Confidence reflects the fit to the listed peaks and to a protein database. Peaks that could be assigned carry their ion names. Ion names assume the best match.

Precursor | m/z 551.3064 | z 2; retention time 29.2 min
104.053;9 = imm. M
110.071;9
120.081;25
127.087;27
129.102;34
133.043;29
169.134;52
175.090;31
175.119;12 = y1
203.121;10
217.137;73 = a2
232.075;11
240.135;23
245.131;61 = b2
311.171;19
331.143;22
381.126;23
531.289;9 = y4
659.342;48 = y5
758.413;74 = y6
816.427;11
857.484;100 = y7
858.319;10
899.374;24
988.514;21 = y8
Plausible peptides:
* IMVVQNIER (0.99)
Precursor mass error: -2.7 ppm
Share of listed intensity explained: 53%
Bond coverage: 6 of 8
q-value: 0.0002
Protein's organism: Toxoplasma gondii
Precursor neutral mass: 1100.598 Da

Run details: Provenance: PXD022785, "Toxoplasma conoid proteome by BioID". Sample origin: Toxoplasma gondii RH. Recorded for this sample: strain: RH Δku80 TATi; material: tachyzoites; treatment: biotin; dose: 150 µM; time: 24 h; medium: ED1 medium in human foreskin fibroblasts; extract: streptavidin pulldown. Proteins were cut into peptides with trypsin. MS instrument: Q Exactive.